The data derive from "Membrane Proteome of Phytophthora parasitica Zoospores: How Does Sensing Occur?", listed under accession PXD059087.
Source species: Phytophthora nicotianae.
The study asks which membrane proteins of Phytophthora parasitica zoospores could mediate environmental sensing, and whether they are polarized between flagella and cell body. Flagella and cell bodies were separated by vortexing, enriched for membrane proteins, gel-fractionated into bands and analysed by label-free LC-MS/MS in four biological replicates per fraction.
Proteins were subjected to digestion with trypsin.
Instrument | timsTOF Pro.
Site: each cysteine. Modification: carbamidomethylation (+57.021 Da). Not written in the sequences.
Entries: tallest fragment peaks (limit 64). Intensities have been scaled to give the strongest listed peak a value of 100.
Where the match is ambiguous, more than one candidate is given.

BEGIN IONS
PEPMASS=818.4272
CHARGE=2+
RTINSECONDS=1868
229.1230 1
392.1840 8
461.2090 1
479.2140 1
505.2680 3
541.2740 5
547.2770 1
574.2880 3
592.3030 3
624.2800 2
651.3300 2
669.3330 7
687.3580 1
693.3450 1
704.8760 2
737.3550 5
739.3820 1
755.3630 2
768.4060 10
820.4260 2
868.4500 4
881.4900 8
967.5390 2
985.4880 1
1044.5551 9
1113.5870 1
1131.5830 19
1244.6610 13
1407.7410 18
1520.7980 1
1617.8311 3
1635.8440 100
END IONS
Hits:
- DLYLSYLVQHEQK, probability 0.99
Mods: none
Calculated monoisotopic mass: 1634.8304 Da
Precursor mass error: +5.8 ppm
Residues the ladder does not order: H10-K13
Peak annotations: {"y4": 541.27, "y5": 669.33, "y6": 768.41, "y7": 881.49, "y8": 1044.56, "y9": 1131.58, "y10": 1244.66, "y11": 1407.74, "y12": 1520.80, "b2": 229.12, "b3": 392.18, "b4": 505.27, "b5": 592.30, "b6": 755.36, "b7": 868.45, "y5-H2O": 651.33, "y9-H2O": 1113.59, "b5-H2O": 574.29, "b6-H2O": 737.36, "p": 1635.84}